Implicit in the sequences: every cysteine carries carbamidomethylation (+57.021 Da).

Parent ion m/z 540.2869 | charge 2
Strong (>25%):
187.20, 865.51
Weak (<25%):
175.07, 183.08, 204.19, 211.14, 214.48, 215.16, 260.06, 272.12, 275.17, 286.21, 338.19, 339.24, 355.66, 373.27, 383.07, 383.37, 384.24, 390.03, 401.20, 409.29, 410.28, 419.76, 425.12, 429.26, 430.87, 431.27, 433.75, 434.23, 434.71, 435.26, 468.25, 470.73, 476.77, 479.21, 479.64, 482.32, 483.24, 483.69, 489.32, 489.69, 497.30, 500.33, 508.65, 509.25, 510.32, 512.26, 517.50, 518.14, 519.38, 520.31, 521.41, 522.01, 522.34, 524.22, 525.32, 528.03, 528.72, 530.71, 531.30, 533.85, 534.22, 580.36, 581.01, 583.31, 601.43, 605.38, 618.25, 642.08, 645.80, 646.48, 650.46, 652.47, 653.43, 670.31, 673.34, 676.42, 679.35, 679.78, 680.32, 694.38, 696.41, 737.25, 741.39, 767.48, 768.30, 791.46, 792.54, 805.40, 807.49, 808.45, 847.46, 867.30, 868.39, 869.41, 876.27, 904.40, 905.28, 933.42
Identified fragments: 275.17 = y3 | 479.21 = y5 | 580.36 = y6 | 679.35 = y7 | 808.45 = y8 | 865.51 = y9 | 215.16 = b2 | 272.12 = b3 | 401.20 = b4 | 500.33 = b5 | 601.43 = b6 | 805.40 = b8 | 482.32 = b5-H2O | 187.20 = a2 | 531.30 = precursor-H2O²⁺
Suggested sequence: TLGEVTGFAGK
How sure: very strong
Mods: none
Formula: C48H78N12O16
Calculated monoisotopic mass: 1078.5659 Da
Error: -6.1 ppm
Bond coverage: 6 of 10
Source protein: Uncharacterized protein (AB1Y20_017514, A0AB34JNM5)
Residues: 43-53
Precursor neutral mass: 1078.559 Da
Order not shown by the fragments: T1-L2, G7-F8, A9-K11

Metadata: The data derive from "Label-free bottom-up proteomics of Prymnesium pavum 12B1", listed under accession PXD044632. The sample was prepared from Prymnesium parvum. Recorded for this sample: strain: 12B1; material: lyophilized cell pellet; extract: tryptic peptides (urea/SDS lysate). The digesting enzyme was trypsin. Fragmentation was carried out by CID, with Orbitrap Fusion as the instrument. Fragment m/z values are accurate only to about 0.5.